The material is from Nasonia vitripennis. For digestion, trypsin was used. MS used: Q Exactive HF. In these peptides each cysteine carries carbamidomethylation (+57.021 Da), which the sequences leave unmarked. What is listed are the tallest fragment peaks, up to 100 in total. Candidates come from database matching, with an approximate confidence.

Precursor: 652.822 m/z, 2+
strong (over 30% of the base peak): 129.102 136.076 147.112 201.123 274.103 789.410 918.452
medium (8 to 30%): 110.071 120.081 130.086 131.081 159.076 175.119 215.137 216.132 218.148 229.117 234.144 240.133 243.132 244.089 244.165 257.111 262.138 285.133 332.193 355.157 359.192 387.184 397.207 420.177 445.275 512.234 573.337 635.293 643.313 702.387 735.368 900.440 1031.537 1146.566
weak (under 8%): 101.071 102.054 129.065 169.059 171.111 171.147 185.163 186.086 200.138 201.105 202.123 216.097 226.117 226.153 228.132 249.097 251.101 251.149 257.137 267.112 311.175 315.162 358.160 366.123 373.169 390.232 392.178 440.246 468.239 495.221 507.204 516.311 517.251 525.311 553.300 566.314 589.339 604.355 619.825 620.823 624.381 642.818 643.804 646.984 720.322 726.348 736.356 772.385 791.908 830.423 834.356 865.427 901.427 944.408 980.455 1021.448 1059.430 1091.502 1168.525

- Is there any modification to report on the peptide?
  Nope.

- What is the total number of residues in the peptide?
  Residue count: 13.

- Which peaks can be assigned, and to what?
  * 147.112 = y1 +K
* 218.148 = y2 +A
* 332.193 = y3 +N
* 445.275 = y4 +I
* 516.311 = y5 +A
* 573.337 = y6 +G
* 702.387 = y7 +E
* 789.410 = y8 +S
* 918.452 = y9 +E
* 1031.537 = y10 +I
* 1146.566 = y11 +D
* 159.076 = b2 +SA
* 274.103 = b3 +D
* 387.184 = b4 +I
* 129.102 = y1-18
* 130.086 = y1-17
* 200.138 = y2-18
* 201.123 = y2-17
* 315.162 = y3-17
* 772.385 = y8-17
* 900.440 = y9-18
* 901.427 = y9-17
* 131.081 = a2
* 359.192 = a4
* 101.071 = int(GA-28)
* 129.065 = int(GA)
* 186.086 = int(NA)
* 215.137 = int(IE-28)
* 228.132 = int(IN)
* 229.117 = int(DI)
* 243.132 = int(IE)
* 358.160 = int(DIE)
* 102.054 = imm(E)

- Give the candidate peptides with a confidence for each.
  SADIESEGAINAK
How sure: near certain, 99%

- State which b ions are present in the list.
  b2, b3 and b4.